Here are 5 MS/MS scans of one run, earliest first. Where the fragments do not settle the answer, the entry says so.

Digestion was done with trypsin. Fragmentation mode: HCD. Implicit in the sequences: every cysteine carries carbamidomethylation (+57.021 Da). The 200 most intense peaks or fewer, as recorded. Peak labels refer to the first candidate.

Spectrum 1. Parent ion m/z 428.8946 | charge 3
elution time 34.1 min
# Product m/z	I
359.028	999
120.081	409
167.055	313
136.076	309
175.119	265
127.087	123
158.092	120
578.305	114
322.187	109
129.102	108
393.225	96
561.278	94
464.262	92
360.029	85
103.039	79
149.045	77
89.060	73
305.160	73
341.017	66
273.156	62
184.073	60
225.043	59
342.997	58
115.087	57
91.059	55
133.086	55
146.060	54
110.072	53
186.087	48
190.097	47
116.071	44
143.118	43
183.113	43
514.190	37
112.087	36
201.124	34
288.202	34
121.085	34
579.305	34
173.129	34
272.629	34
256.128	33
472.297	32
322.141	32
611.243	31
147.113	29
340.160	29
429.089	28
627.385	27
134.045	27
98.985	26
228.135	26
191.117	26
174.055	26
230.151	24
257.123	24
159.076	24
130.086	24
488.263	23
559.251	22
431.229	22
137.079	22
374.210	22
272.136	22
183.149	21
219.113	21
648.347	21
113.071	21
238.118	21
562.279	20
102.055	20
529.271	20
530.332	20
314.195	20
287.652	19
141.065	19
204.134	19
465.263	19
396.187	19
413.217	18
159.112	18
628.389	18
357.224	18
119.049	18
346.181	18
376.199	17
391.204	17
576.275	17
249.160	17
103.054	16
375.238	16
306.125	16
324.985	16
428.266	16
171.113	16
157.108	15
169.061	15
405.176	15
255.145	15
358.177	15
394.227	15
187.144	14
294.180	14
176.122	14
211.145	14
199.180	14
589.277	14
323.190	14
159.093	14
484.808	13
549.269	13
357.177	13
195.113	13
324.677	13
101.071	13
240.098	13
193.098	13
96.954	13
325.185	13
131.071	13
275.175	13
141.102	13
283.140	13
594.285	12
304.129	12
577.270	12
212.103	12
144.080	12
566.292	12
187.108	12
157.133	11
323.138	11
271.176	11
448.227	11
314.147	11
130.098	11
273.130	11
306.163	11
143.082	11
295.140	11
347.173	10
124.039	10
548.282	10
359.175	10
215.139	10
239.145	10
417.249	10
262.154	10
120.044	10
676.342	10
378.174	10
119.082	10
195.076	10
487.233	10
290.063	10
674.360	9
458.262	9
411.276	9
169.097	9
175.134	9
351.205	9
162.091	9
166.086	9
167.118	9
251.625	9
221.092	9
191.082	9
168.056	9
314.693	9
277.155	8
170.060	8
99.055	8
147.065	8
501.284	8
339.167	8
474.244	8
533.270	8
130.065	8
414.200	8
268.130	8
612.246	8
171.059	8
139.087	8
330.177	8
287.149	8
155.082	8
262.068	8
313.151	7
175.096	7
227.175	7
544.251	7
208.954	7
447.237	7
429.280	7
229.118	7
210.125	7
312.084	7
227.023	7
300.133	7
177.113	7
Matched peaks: 112.087 Imm-R-NH3, 120.081 Imm-F, 121.085 Imm-F M+1, 136.076 Imm-Y, 137.079 Imm-Y M+1, 157.108 y(1)-H2O, 158.092 y(1)-NH3, 175.119 y(1), 176.122 y(1) M+1, 255.145 b(2)-H2O, 256.128 b(2)-NH3, 257.123 NAA internal, 273.156 b(2), 304.129 TGY-H2O internal, 305.160 y(2)-NH3, 306.163 y(2)-NH3 M+1, 322.141 TGY internal, 322.187 y(2), 323.190 y(2) M+1, 330.177 K[+43.0058]TG internal, 357.177 b(3)-NH3, 376.199 y(3)-NH3, 393.225 y(3), 394.227 y(3) M+1, 413.217 b(4)-H2O, 414.200 b(4)-NH3, 431.229 b(4), 447.237 y(4)-NH3, 464.262 y(4), 465.263 y(4) M+1, 561.278 y(5)-NH3, 562.279 y(5)-NH3 M+1, 566.292 a(5), 576.275 b(5)-H2O, 578.305 y(5), 579.305 y(5) M+1, 594.285 b(5), 674.360 y(6)-NH3
Candidate sequences:
- TK[+43.0058]TGYINAAFR - likely
- [+43.0058]-TKTGYINAAFR - unlikely

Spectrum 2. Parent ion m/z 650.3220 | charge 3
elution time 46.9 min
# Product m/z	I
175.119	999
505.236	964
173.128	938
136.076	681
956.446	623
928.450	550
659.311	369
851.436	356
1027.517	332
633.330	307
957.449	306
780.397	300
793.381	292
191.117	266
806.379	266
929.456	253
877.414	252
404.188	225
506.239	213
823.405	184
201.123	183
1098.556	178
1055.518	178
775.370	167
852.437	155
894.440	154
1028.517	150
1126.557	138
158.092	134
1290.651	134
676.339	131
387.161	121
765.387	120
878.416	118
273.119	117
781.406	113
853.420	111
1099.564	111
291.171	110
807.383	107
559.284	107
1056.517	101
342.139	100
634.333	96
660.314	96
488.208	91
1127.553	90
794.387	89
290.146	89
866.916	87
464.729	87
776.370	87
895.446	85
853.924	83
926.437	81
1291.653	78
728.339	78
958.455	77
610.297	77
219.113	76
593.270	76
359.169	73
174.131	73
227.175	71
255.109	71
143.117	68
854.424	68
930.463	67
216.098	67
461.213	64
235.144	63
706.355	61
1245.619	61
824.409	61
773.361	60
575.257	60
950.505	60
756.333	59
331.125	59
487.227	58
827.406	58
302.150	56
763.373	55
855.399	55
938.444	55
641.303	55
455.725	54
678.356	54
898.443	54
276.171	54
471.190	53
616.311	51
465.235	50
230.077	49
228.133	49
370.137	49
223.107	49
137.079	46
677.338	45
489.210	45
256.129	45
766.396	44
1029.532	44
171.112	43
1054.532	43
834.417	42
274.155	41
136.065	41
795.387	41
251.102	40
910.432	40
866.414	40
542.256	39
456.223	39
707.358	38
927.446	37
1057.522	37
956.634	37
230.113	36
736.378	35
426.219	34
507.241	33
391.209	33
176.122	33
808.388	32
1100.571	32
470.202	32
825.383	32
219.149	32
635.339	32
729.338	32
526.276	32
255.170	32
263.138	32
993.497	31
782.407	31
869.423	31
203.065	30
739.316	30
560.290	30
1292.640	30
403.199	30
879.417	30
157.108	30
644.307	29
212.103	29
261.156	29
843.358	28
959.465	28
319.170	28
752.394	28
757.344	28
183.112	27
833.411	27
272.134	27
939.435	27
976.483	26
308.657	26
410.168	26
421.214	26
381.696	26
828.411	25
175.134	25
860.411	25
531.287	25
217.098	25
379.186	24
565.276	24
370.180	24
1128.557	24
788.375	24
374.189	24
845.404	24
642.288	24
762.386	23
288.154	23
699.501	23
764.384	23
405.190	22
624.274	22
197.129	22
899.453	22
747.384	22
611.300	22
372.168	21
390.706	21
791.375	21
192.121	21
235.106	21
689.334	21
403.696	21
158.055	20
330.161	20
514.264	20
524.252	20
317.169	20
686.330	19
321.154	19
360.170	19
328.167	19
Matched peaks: 136.076 Imm-Y, 137.079 Imm-Y M+1, 143.117 VA-CO internal, 157.108 y(1)-H2O, 158.092 y(1)-NH3, 171.112 VA internal, 173.128 a(2), 174.131 a(2) M+1, 175.119 y(1), 175.134 a(2) M+2, 176.122 y(1) M+1, 183.112 b(2)-H2O, 191.117 AF-CO internal, 192.121 AF-CO internal M+1, 201.123 b(2), 203.065 SD internal, 216.098 TN internal, 217.098 FS-H2O internal, 219.113 AF internal, 223.107 SY-CO internal, 230.077 ND internal, 235.106 FS internal, 235.144 YV-CO internal, 251.102 SY internal, 263.138 YV internal, 272.134 y(2)-H2O, 273.119 y(2)-NH3, 288.154 b(3), 290.146 y(2), 330.161 y(5)-NH3(2+), 331.125 TND internal, 359.169 SDR internal, 360.170 SDR internal M+1, 387.161 y(3)-NH3, 391.209 RFS internal, 403.199 y(6)-H2O(2+), 404.188 y(3), 405.190 y(3) M+1, 487.227 y(4)-H2O, 488.208 y(4)-NH3, 489.210 y(4)-NH3 M+1, 505.236 y(4), 506.239 SDRF internal, 507.241 SDRF internal M+1, 531.287 a(5), 542.256 b(5)-NH3, 559.284 b(5), 560.290 b(5) M+1, 659.311 y(5)-NH3, 660.314 y(5)-NH3 M+1, 676.339 y(5), 677.338 y(5) M+1, 678.356 a(6), 689.334 b(6)-NH3, 706.355 b(6), 707.358 b(6) M+1, 765.387 y(12)-NH3(2+), 775.370 b(7)-H2O, 776.370 b(7)-H2O M+1, 793.381 b(7), 794.387 b(7) M+1, 795.387 b(7) M+2, 806.379 y(6)-NH3, 807.383 y(6)-NH3 M+1, 808.388 y(6)-NH3 M+2, 823.405 y(6), 824.409 y(6) M+1, 866.414 y(14)-NH3(2+), 877.414 y(7)-NH3, 878.416 y(7)-NH3 M+1, 879.417 y(7)-NH3 M+2, 894.440 y(7), 895.446 y(7) M+1, 928.450 a(8), 929.456 a(8) M+1, 930.463 a(8) M+2, 938.444 b(8)-H2O, 956.446 b(8), 957.449 b(8) M+1, 958.455 b(8) M+2, 959.465 b(8) M+3, 976.483 y(8)-NH3, 1027.517 a(9), 1028.517 a(9) M+1, 1055.518 b(9), 1056.517 b(9) M+1, 1057.522 b(9) M+2, 1098.556 a(10), 1099.564 a(10) M+1, 1100.571 a(10) M+2, 1126.557 b(10), 1127.553 b(10) M+1, 1128.557 b(10) M+2
Candidate sequences:
- SLSDRFSYVAFK[+43.0058]TNDR - probable
Modifications: carbamylation on K12
Calculated monoisotopic mass: 1947.9439 Da
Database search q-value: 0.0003
Residues the ladder does not order: S1-L2, D4-R5

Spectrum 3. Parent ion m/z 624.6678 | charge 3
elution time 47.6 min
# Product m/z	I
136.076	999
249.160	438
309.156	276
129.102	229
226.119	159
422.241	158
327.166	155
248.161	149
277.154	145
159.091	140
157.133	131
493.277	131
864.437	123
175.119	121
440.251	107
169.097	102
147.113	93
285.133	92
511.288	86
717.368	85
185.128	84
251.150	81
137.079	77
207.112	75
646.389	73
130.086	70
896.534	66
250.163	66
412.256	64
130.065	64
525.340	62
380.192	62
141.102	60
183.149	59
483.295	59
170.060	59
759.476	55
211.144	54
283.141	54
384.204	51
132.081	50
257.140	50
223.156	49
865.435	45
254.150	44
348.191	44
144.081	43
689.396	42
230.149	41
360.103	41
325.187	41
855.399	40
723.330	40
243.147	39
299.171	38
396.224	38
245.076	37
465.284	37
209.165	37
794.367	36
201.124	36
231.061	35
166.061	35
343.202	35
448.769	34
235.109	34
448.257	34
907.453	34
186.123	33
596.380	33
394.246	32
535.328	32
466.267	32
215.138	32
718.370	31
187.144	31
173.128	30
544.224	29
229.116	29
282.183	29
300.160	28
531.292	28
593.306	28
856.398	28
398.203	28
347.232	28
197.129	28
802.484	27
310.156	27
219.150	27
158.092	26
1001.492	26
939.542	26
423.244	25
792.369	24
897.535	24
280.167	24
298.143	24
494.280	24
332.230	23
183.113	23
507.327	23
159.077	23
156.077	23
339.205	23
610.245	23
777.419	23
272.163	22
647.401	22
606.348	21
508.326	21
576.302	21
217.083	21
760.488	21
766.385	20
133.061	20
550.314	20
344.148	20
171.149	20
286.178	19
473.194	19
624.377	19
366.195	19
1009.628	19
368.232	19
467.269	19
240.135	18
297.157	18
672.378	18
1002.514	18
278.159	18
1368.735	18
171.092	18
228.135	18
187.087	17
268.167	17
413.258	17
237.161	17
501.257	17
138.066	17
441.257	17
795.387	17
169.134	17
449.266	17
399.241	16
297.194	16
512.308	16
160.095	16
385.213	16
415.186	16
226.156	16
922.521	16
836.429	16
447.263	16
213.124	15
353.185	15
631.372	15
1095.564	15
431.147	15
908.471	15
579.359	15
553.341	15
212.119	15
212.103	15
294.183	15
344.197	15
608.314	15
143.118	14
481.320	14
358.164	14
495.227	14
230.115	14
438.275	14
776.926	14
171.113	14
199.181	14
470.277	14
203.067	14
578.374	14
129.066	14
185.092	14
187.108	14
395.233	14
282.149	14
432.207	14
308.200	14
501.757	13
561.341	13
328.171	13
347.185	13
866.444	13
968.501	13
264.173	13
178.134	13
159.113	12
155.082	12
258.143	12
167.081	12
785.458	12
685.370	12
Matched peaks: -
Candidate sequences: no reliable match

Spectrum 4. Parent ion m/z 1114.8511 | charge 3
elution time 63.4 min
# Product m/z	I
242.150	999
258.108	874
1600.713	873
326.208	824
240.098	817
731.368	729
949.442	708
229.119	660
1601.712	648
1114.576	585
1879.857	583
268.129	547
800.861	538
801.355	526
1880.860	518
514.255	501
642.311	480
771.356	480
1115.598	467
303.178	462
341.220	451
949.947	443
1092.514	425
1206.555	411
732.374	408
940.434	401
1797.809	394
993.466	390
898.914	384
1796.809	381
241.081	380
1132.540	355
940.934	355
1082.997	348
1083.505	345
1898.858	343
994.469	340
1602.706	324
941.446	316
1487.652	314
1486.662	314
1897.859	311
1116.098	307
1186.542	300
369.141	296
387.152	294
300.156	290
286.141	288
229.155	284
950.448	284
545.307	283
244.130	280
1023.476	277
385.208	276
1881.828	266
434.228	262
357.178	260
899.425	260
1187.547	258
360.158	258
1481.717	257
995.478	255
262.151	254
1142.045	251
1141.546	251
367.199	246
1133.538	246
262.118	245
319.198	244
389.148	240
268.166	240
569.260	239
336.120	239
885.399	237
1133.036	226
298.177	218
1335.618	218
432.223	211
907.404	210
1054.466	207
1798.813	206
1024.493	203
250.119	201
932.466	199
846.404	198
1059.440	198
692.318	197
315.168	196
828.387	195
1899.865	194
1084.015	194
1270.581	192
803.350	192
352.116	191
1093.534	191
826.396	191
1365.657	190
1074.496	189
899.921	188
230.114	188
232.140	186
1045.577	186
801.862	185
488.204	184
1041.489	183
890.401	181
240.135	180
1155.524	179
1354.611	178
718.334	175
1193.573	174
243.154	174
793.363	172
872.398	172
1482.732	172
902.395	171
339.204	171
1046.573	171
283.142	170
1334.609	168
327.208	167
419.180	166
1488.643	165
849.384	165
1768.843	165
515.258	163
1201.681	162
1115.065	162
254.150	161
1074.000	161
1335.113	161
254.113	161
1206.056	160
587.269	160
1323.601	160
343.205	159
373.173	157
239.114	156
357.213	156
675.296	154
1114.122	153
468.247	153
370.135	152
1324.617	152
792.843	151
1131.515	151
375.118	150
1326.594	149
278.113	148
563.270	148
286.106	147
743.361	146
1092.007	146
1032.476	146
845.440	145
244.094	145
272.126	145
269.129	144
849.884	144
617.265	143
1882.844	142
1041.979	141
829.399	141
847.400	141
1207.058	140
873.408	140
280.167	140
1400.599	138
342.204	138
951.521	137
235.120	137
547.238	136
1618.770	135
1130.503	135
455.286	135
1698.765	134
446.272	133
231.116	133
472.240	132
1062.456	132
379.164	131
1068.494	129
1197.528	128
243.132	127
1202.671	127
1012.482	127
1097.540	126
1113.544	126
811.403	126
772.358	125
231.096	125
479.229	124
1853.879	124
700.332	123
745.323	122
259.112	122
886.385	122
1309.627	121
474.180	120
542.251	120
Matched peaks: 240.135 b(3)-H2O, 244.130 y(3), 268.129 VGE-H2O internal, 272.126 DVG internal, 280.167 PVT-H2O internal, 286.141 VGE internal, 298.177 PVT internal, 300.156 GEL internal, 315.168 y(4), 357.178 VEQ internal, 360.158 EMV internal, 369.141 EQE-H2O internal, 373.173 b(4), 375.118 SGDD internal, 385.208 VTPS internal, 387.152 EQE internal, 389.148 QEM internal, 488.204 b(5), 514.255 PSTVE internal, 515.258 PSTVE internal M+1, 569.260 b(6)-H2O, 587.269 b(6), 642.311 PSTVEQ internal, 800.861 b(14)(2+), 849.384 b(15)(2+), 849.884 b(15)(2+) M+1, 890.401 b(16)-NH3(2+), 898.914 b(16)(2+), 940.434 b(17)-H2O(2+), 940.934 b(17)-H2O(2+) M+1, 949.442 b(17)(2+), 949.947 b(17)(2+) M+1, 950.448 b(17)(2+) M+2, 995.478 a(10), 1023.476 b(10), 1032.476 b(19)-H2O(2+), 1041.489 b(19)(2+), 1082.997 b(20)-H2O(2+), 1083.505 b(20)-H2O(2+) M+1, 1084.015 b(20)-H2O(2+) M+2, 1092.007 b(20)(2+), 1092.514 b(20)(2+) M+1, 1132.540 b(21)-H2O(2+), 1133.036 b(21)-H2O(2+) M+1, 1133.538 b(21)-H2O(2+) M+2, 1141.546 b(21)(2+), 1142.045 b(21)(2+) M+1, 1186.542 b(11), 1187.547 b(11) M+1, 1206.056 b(22)(2+), 1206.555 b(22)(2+) M+1, 1207.058 b(22)(2+) M+2, 1323.601 b(12), 1334.609 b(24)(2+), 1335.113 b(24)(2+) M+1, 1335.618 b(24)(2+) M+2, 1486.662 b(13), 1600.713 b(14), 1601.712 b(14) M+1, 1602.706 b(14) M+2, 1768.843 a(16), 1796.809 b(16), 1797.809 b(16) M+1, 1798.813 b(16) M+2, 1879.857 b(17)-H2O, 1880.860 b(17)-H2O M+1, 1897.859 b(17), 1898.858 b(17) M+1, 1899.865 b(17) M+2
Candidate sequences:
- LSGDDVGELHYHYNPVTPSTVEQEMVEAAGP at M+1 - confident
Modifications: none
Calculated monoisotopic mass: 3340.5194 Da
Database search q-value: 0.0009
Residues the ladder does not order: L1-D4, G7-H10, P18-S19, Q23-E24, M25-E27, A29-P31

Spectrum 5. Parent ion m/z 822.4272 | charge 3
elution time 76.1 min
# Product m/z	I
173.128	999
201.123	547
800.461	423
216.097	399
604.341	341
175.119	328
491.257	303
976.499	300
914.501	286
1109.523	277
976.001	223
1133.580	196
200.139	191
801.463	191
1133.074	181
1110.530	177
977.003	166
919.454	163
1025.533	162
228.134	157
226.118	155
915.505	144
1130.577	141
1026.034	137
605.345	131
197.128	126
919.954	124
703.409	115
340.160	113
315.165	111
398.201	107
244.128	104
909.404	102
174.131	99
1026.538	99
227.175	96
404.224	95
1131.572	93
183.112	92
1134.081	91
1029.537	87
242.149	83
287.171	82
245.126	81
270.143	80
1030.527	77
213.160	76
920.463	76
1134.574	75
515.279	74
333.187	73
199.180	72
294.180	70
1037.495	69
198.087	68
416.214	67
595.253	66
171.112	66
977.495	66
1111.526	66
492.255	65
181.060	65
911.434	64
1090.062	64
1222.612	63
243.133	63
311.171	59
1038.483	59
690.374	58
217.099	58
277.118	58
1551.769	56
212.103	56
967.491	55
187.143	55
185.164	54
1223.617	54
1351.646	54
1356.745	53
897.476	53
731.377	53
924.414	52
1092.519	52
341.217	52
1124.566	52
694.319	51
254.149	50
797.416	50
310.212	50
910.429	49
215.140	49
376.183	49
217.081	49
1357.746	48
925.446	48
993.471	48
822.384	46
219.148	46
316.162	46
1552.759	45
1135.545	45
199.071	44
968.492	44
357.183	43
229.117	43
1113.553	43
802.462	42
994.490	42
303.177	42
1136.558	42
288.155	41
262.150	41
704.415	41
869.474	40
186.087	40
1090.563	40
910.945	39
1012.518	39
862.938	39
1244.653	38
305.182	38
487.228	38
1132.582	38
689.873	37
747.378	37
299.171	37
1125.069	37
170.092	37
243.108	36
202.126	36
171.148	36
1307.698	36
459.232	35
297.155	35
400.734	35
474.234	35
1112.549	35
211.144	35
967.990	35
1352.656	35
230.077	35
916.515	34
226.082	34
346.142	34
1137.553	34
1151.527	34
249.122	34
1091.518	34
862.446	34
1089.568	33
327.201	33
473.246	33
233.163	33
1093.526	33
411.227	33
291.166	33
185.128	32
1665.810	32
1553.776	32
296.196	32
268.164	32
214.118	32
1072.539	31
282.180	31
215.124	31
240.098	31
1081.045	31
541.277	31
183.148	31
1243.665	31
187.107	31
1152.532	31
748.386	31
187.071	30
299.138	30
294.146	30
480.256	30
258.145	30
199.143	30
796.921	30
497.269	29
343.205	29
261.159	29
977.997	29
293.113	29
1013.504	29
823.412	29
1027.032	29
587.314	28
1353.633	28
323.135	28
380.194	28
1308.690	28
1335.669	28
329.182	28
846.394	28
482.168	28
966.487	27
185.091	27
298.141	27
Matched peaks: 173.128 a(2), 174.131 a(2) M+1, 175.119 y(1), 183.112 b(2)-H2O, 185.164 VL-CO internal, 187.143 LT-CO internal, 197.128 PV internal, 198.087 SQ-H2O internal, 199.071 TD-H2O internal, 199.180 LL-CO internal, 200.139 QV-CO internal, 201.123 b(2), 202.126 b(2) M+1, 212.103 NP internal, 213.160 VL internal, 215.140 LT internal, 216.097 SQ internal, 217.081 TD internal, 217.099 SQ internal M+1, 227.175 LL internal, 228.134 QV internal, 230.077 DN internal, 245.126 y(2)-NH3, 262.150 y(2), 270.143 b(3)-H2O, 288.155 b(3), 297.155 SQV-H2O internal, 310.212 PVL internal, 311.171 NPV internal, 315.165 SQV internal, 316.162 y(3)-NH3, 327.201 VLN internal, 329.182 LSQ internal, 333.187 y(3), 341.217 QVL internal, 343.205 y(7)-H2O(2+), 398.201 b(4)-H2O, 400.734 y(8)(2+), 404.224 y(4), 416.214 b(4), 473.246 y(5)-H2O, 474.234 y(5)-NH3, 482.168 NMVD[+21.9819] internal, 491.257 y(5), 492.255 y(5) M+1, 497.269 b(5)-H2O, 515.279 b(5), 587.314 y(6)-NH3, 604.341 y(6), 605.345 y(6) M+1, 703.409 y(7), 704.415 y(7) M+1, 747.378 y(14)(2+), 796.921 y(15)(2+), 797.416 y(15)(2+) M+1, 800.461 y(8), 801.463 y(8) M+1, 802.462 y(8) M+2, 897.476 y(9)-NH3, 910.945 y(17)-NH3(2+), 914.501 y(9), 915.505 y(9) M+1, 916.515 y(9) M+2, 919.454 y(17)(2+), 919.954 y(17)(2+) M+1, 920.463 y(17)(2+) M+2, 967.491 y(18)-NH3(2+), 967.990 y(18)-NH3(2+) M+1, 968.492 y(18)-NH3(2+) M+2, 976.001 y(18)(2+), 976.499 y(18)(2+) M+1, 977.003 y(18)(2+) M+2, 1025.533 y(19)(2+), 1026.034 y(19)(2+) M+1, 1026.538 y(19)(2+) M+2, 1027.032 y(19)(2+) M+3, 1029.537 y(10), 1081.045 y(20)-NH3(2+), 1089.568 y(20)(2+), 1090.062 y(20)(2+) M+1, 1090.563 y(20)(2+) M+2, 1091.518 b(10)-H2O, 1109.523 b(10), 1110.530 b(10) M+1, 1111.526 b(10) M+2, 1113.553 y(11)-NH3, 1124.566 y(21)-NH3(2+), 1125.069 y(21)-NH3(2+) M+1, 1130.577 y(11), 1131.572 y(11) M+1, 1132.582 y(11) M+2, 1133.074 y(21)(2+), 1133.580 y(21)(2+) M+1, 1134.081 y(21)(2+) M+2, 1134.574 y(21)(2+) M+3, 1222.612 b(11), 1223.617 b(11) M+1, 1243.665 y(12), 1356.745 y(13), 1357.746 y(13) M+1, 1551.769 b(14), 1552.759 b(14) M+1, 1553.776 b(14) M+2, 1665.810 b(15)
Candidate sequences:
- SLSQVLNMVDLLTDNPVLSAASR + a sodium ion in place of a proton (+21.982 Da) (site open) - probable